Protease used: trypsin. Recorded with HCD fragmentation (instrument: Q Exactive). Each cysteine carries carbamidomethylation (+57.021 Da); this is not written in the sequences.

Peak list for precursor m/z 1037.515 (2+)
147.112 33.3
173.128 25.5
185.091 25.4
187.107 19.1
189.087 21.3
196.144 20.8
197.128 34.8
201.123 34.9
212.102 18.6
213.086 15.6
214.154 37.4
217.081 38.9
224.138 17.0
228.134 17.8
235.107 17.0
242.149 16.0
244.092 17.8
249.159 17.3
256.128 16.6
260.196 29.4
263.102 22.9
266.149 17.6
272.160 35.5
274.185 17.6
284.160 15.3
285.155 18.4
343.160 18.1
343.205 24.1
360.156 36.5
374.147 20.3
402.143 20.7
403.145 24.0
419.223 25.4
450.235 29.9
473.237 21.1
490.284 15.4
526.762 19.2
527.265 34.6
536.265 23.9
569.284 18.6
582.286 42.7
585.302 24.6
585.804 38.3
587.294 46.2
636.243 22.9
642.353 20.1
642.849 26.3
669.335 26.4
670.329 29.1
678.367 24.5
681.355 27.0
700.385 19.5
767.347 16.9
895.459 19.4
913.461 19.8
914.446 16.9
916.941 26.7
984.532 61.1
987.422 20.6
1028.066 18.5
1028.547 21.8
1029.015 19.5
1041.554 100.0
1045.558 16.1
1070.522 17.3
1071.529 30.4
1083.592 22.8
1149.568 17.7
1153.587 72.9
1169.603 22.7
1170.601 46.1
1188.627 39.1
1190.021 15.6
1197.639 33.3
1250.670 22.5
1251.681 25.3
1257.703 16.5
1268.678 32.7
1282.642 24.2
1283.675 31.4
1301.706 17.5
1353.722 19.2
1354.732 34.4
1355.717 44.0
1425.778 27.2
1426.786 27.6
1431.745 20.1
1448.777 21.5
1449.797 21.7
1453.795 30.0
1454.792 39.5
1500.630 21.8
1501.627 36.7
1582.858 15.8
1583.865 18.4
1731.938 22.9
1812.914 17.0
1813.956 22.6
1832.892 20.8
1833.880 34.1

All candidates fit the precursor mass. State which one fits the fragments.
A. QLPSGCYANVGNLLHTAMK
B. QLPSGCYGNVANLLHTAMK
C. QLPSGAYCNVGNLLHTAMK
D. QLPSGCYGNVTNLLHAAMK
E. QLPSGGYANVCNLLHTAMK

Candidate A.

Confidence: confident, 99%
Explained peaks: y1 147.112; y4 450.235; y5 587.294; y6 700.385; y9 984.532; y10 1083.592; y11 1197.639; y12 1268.678; y13 1431.745; y17 1832.892; y17++ 916.941; b2 242.149; y5-H2O 569.284; y12-H2O 1250.670; b2-H2O 224.138; a2 214.154; prec-NH3++ 1029.015; y12-H2O isotope 1251.681; y17 isotope 1833.880